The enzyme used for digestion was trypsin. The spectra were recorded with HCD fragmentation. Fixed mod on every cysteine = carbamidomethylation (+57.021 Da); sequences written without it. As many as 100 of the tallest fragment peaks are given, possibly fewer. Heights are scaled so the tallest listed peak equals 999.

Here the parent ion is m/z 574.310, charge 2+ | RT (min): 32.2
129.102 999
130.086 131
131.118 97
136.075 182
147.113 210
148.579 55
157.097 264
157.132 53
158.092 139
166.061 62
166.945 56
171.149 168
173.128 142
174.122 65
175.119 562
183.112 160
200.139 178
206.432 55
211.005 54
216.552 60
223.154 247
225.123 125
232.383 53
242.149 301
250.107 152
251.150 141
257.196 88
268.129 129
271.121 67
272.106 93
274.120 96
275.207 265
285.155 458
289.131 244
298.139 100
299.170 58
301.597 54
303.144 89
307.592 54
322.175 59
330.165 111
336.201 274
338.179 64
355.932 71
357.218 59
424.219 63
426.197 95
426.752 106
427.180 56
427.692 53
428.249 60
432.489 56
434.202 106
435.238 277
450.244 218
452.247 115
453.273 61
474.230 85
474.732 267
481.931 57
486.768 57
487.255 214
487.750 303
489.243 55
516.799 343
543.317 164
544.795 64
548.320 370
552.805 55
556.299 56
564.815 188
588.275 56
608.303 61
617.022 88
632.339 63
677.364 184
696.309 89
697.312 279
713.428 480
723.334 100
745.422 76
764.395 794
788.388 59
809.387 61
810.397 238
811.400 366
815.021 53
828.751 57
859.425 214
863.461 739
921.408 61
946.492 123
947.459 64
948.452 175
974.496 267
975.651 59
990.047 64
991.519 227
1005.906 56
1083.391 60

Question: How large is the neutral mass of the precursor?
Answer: The calculation (m/z − 1.00728) × 2 returns 1146.605 Da.

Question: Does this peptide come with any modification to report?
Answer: Yes, it is modified: carbamylation on the N-terminus.

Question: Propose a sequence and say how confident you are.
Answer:
1. (carb)-IQVSELCKK 0.99

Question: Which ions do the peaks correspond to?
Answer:
mz,ion
129.102,a1+
130.086,y1-NH3+
147.113,y1+
157.097,b1+
257.196,y2-H2O+
268.129,b2-NH3+
275.207,y2+
285.155,b2+
330.165,internal-SEL
435.238,y3+
487.255,y8-H2O++
487.750,y8-NH3++
548.320,y4+
677.364,y5+
764.395,y6+
863.461,y7+
974.496,y8-NH3+
991.519,y8+

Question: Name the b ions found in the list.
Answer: b1 and b2.

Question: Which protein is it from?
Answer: Golgi apparatus protein 1 (GLG1, Q92896), residues 285 to 293.